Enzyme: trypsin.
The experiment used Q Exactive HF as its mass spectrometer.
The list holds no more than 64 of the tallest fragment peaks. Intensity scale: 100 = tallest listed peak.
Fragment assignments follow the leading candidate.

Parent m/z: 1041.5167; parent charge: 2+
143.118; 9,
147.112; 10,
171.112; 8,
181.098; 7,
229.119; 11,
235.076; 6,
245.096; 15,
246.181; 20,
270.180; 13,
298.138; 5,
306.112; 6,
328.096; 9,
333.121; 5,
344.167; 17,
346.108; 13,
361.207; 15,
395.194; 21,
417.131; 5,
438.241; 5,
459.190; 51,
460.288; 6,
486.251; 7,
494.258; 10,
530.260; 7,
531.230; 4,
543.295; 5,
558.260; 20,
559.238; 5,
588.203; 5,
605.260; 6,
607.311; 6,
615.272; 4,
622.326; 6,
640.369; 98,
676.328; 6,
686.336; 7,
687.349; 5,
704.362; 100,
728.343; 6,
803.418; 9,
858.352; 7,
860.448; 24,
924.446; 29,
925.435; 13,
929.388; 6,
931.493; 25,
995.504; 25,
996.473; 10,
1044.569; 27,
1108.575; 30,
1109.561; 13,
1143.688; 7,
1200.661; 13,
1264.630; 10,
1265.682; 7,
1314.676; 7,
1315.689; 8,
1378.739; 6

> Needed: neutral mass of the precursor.
2081.019 Da, found by subtracting 1.00728 from the m/z and multiplying the difference by 2.

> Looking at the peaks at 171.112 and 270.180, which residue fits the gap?
The gap is 99.068, which matches valine (V), residue mass 99.068.

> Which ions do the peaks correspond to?
704.362 y6 | 459.190 internal PM(+15.99)VD | 1108.575 y10 | 924.446 y8 | 1044.569 y10-CH4SO | 860.448 y8-CH4SO | 558.260 internal PM(+15.99)VDV | 246.181 y2 | 361.207 y3 | 270.180 b3 | 1200.661 y12-CH4SO | 147.112 y1 | 143.118 a2 | 171.112 b2 | 486.251 b5 | 607.311 y5 | 306.112 internal SM(+15.99)A | 333.121 internal M(+15.99)AN

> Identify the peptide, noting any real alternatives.
GLVESM(+15.99)ANGVLAGYPM(+15.99)VDVK 99%

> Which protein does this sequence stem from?
Elongation factor G (fusA, Q04MH7, Streptococcus pneumoniae), residues 543 to 562.